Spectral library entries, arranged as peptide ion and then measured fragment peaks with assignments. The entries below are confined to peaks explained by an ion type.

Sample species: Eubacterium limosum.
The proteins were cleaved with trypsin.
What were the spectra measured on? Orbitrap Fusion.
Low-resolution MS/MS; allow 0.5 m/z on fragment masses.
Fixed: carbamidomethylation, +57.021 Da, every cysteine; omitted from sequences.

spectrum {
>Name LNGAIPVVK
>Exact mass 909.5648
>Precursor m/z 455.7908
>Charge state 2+
"Ion m/z","height","Annotation"
"211.15","14","b2-17"
"228.11","54","b2"
"339.24","77","b4-17"
"424.27","33","y4-18"
"442.41","88","y4"
"443.40","25","y4 13C"
"447.05","1000","parent-18^2+"
"555.36","113","y5"
"556.34","34","y5 13C"
"683.40","143","y7"
"684.38","57","y7 13C"
}
Confidence: confident

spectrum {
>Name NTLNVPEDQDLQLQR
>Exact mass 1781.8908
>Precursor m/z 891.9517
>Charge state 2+
"Ion m/z","height","Annotation"
"329.29","21","b3"
"416.32","53","y3"
"443.35","47","b4"
"508.41","35","y8^2+"
"524.27","70","b5-18"
"525.37","139","b5-17"
"542.32","237","b5"
"543.30","71","b5 13C"
"544.34","76","y4"
"657.49","23","y5"
"784.56","138","y13^2+"
"900.54","26","y7"
"1239.57","25","b11"
"1240.75","21","b11 13C"
"1241.68","1000","y10"
"1242.67","714","y10 13C"
"1340.86","62","y11"
"1350.67","28","b12-17"
"1367.77","49","b12"
"1368.68","25","b12 13C"
"1454.80","19","y12"
"1463.74","18","b13-17"
"1608.85","47","b14"
"1609.82","37","b14 13C"
}
Confidence: confident

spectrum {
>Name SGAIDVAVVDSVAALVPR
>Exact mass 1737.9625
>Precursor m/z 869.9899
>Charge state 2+
"Ion m/z","height","Annotation"
"272.15","313","y2"
"371.21","640","y3"
"372.18","75","y3 13C"
"484.35","190","y4"
"555.29","413","y5"
"556.36","73","y5 13C"
"626.32","265","y6"
"627.22","44","y6 13C"
"713.37","123","b8"
"725.47","96","y7"
"812.47","186","y8"
"813.43","54","y8 13C"
"860.85","188","parent-18^2+"
"927.48","225","y9 or b10"
"1026.55","221","y10"
"1027.47","96","y10 13C"
"1095.49","111","b12-18"
"1096.50","51","b12-18 13C"
"1113.58","66","b12"
"1125.61","102","y11"
"1126.65","62","y11 13C"
"1166.50","76","b13-18"
"1184.52","256","b13"
"1185.58","141","b13 13C"
"1196.59","107","y12"
"1197.62","59","y12 13C"
"1255.54","197","b14"
"1256.60","79","b14 13C"
"1350.65","160","b15-18"
"1351.70","82","b15-18 13C"
"1368.62","1000","b15"
"1369.65","424","b15 13C"
"1449.67","118","b16-18"
"1450.75","84","b16-18 13C"
"1467.70","860","b16"
"1468.70","497","b16 13C"
}
Confidence: confident

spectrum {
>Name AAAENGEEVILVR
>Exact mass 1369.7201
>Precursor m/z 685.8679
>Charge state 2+
"Ion m/z","height","Annotation"
"274.18","213","y2"
"315.16","48","a4"
"343.22","104","b4"
"387.25","1000","y3"
"388.26","88","y3 13C"
"440.12","59","b5-17"
"457.17","80","b5"
"497.18","116","b6-17"
"500.32","504","y4"
"501.31","165","y4 13C"
"579.43","93","y10^2+"
"599.40","216","y5"
"600.39","89","y5 13C"
"615.00","565","y11^2+"
"626.17","149","b7-17"
"627.21","54","b7-17 13C"
"643.17","178","b7"
"650.84","108","y12^2+"
"677.12","867","parent-18^2+"
"728.46","370","y6"
"729.41","144","y6 13C"
"755.30","65","b8-17"
"772.32","89","b8"
"854.32","155","b9-17"
"855.41","68","b9-17 13C"
"857.37","159","y7"
"858.51","65","y7 13C"
"871.31","215","b9"
"872.42","81","b9 13C"
"914.50","414","y8"
"915.54","205","y8 13C"
"966.44","53","b10-18"
"967.35","185","b10-17"
"968.42","60","b10-17 13C"
"984.35","520","b10"
"985.38","186","b10 13C"
"1011.52","45","y9-17"
"1028.54","500","y9"
"1029.49","262","y9 13C"
"1080.47","59","b11-17"
"1097.41","211","b11"
"1098.49","83","b11 13C"
"1157.54","132","y10"
"1158.62","74","y10 13C"
"1196.49","342","b12"
"1197.54","175","b12 13C"
}
Confidence: confident